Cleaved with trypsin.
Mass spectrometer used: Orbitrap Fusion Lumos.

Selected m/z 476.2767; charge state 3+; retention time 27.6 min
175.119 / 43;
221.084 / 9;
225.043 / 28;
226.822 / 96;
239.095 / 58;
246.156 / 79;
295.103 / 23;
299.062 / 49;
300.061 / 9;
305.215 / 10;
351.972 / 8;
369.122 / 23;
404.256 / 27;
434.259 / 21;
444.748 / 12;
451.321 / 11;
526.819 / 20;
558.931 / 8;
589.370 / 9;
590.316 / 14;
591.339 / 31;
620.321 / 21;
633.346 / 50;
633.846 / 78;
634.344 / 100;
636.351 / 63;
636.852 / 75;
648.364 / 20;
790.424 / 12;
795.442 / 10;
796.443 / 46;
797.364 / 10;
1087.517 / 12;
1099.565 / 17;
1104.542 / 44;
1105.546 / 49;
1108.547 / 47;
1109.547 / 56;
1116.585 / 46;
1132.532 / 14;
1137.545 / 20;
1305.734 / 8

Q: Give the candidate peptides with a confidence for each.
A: [TMTpro]-EADK[TMTpro]EAR - 0.98

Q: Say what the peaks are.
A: y1 +R 175.119 | y2 +A 246.156 | y4++ +K[TMTpro]E 404.256 | b1 +[TMTpro]-E 434.259 | b3 +AD 620.321 | b4++ +K[TMTpro] 526.819 | b5++ +E 591.339 | intact tag 305.215

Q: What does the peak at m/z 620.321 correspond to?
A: The signal at m/z 620.321 is annotated b3: the first 3 residues (EAD), charge 1+.

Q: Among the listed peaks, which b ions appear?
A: b1, b3, b4 and b5.

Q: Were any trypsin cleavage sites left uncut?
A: 1 missed, following K4.